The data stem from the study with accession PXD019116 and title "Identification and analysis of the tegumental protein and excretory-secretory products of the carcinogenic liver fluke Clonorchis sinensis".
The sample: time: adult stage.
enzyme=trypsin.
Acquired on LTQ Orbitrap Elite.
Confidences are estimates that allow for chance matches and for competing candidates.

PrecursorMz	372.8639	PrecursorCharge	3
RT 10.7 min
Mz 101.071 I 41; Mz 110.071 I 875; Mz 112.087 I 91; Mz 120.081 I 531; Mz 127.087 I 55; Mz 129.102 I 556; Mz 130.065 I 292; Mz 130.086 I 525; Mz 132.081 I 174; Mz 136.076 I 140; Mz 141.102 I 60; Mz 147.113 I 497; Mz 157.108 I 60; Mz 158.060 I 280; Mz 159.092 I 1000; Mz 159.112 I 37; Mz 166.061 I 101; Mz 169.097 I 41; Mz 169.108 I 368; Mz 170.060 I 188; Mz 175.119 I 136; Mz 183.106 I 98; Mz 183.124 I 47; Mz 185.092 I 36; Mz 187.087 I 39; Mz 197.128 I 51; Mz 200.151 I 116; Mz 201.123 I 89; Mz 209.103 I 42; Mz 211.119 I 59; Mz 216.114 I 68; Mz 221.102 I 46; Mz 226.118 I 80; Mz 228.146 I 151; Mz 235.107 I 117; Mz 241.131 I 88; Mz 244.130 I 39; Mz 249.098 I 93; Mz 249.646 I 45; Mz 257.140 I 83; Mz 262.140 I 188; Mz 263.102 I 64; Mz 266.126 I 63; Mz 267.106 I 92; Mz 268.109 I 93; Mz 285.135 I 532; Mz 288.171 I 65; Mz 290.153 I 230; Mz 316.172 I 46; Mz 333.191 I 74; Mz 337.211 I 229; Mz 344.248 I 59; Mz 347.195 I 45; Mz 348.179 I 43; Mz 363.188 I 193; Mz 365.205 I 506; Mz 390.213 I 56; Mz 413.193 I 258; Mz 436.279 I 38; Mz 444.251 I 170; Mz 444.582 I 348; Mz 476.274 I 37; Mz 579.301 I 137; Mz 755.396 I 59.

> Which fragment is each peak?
{"y1 +K": 147.113, "y2 +D": 262.140, "y3 +T": 363.188, "y4 +I": 476.274, "b2 +FH": 285.135, "b3 +Q": 413.193, "y1-H2O": 129.102, "y1-NH3": 130.086, "y2-H2O": 244.130, "a2": 257.140, "imm(Q)": 101.071, "imm(H)": 110.071, "imm(F)": 120.081}

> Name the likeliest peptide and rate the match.
1. FHQLDITDK | 99%

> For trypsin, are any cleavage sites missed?
Zero missed sites.